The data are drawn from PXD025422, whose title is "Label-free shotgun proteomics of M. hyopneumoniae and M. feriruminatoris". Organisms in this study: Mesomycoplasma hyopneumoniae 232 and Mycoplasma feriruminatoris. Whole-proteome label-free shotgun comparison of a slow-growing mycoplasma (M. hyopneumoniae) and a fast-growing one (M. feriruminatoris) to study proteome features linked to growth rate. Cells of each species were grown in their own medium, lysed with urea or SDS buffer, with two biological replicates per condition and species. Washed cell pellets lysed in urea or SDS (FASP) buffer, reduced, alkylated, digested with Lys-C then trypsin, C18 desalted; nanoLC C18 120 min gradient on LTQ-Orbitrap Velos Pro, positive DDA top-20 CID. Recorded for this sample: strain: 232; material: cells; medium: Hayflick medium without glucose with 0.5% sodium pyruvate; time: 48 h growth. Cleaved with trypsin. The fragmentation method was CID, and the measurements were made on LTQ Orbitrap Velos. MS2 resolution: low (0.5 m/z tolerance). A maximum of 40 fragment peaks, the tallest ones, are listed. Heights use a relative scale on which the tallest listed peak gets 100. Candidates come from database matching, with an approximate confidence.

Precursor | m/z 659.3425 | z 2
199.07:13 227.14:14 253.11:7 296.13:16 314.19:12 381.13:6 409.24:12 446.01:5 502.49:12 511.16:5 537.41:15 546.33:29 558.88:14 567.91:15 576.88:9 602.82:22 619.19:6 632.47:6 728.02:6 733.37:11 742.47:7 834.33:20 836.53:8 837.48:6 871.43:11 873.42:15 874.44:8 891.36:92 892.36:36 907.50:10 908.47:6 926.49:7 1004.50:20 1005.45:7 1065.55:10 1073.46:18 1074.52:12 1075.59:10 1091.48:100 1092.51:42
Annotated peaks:
  253.11 y2 +SF
  619.19 y6
  733.37 y7 +N
  834.33 y8 +T
  891.36 y9 +G
  1004.50 y10 +I
  1091.48 y11 +S
  546.33 y11++
  602.82 y12++ +I
  227.14 b2 +II
  314.19 b3 +S
  836.53 b8
  907.50 b9 +A
  1065.55 b11 +GT
  576.88 b12++ +S
  873.42 y9-H2O
  1073.46 y11-H2O
  537.41 y11-H2O++
  296.13 b3-H2O
  409.24 b4-H2O
  199.07 a2
  892.36 y9 iso1
  908.47 b9 iso1
  1005.45 y10 iso1
  1074.52 y11-H2O iso1
  1092.51 y11 iso1
Interpretation: IISIGTNHAGTSF (0.99)
Mods: none | Molecular formula: C58H92N16O19 | Precursor error: -1.5 ppm | Share of listed intensity explained: 83% | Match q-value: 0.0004 | Organism: Mesomycoplasma hyopneumoniae | Neutral mass: 1316.670 Da | Residues whose order the peaks leave open: G10-T11